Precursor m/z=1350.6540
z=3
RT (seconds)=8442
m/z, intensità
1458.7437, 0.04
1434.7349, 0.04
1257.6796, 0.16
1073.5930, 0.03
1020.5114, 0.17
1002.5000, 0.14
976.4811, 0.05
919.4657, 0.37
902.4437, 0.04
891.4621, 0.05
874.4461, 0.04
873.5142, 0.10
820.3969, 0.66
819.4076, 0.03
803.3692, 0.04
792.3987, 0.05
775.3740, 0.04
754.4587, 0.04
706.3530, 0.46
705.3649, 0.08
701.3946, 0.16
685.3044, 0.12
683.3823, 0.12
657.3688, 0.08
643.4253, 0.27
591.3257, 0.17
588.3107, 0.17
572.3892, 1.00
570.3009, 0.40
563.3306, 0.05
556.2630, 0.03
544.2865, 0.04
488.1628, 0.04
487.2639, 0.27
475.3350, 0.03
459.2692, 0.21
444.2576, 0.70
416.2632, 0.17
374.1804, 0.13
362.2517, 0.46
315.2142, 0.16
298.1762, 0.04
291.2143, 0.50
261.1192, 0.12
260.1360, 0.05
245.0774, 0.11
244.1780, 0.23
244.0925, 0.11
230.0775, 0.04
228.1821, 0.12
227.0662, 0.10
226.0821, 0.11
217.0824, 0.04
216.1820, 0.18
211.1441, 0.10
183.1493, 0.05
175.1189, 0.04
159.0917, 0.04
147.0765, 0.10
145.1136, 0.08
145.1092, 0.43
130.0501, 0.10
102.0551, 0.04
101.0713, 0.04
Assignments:
291.2143  y1 +K(itraq4)
362.2517  y2 +A
475.3350  y3 +L
572.3892  y4 +P
643.4253  y5 +A
873.5142  y7 +TE
1073.5930  y9 +AE
1257.6796  y11 +PS
244.1780  b1 +(itraq4)-V
315.2142  b2 +A
444.2576  b3 +E
591.3257  b4 +F
706.3530  b5 +N(deam)
820.3969  b6 +N
919.4657  b7 +V
754.4587  y6-H2O
803.3692  b6-NH3
902.4437  b7-NH3
1002.5000  b8-H3PO4
216.1820  a1
416.2632  a3
563.3306  a4
792.3987  a6
183.1493  int PL-CO
211.1441  int PL
217.0824  int SE
230.0775  int N(deam)N
298.1762  int PLS
556.2630  int PLSEE
685.3044  int PLSEEE
102.0551  immonium E
145.1092  tag ion
Peptide candidates:
- (itraq4)-VAEFN(deam)NVT(ph)PLSEEEVTSVK(itraq4)DM(ox)SPSAETEAPLAK(itraq4) via the M+1 peak (65%)
- (itraq4)-VAEFNN(deam)VT(ph)PLSEEEVTSVK(itraq4)DM(ox)SPSAETEAPLAK(itraq4) via the M+1 peak (20%)
Protein: Microtubule-associated protein 4 (Map4, P27546)
Protein's organism: Mus musculus

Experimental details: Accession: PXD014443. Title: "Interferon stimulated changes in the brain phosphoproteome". Derived from Mus musculus. Experimental condition: material: primary astrocytes; extract: singly phosphorylated peptides; fraction: 2. The digesting enzyme was trypsin. The instrument was Q Exactive.